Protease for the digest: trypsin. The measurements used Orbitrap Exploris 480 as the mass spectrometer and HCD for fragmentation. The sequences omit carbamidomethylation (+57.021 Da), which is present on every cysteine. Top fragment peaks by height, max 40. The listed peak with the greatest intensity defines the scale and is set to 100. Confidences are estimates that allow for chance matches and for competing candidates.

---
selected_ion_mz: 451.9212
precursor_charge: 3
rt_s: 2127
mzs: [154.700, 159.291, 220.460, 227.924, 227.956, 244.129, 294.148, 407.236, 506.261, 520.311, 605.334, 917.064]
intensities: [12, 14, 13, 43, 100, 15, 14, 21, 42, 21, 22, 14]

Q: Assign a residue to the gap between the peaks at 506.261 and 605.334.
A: The gap is 99.073, which matches valine (V), residue mass 99.068.

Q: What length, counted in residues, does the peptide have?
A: Its length is 11 residues.

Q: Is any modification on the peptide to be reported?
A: Yes, it has oxidation on M10.

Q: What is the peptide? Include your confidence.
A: KDYVVTQIIM[Oxidation]K (99%)

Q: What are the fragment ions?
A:
244.129: b2
294.148: y2
407.236: y3
506.261: b4
520.311: y4
605.334: b5

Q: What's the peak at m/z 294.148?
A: The ion y2 accounts for m/z 294.148: the last 2 residues (MK), charge 1+.

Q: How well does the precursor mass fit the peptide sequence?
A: The deviation from the calculated m/z of 451.9197 is +3.2 ppm.

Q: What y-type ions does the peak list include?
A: y2, y3 and y4.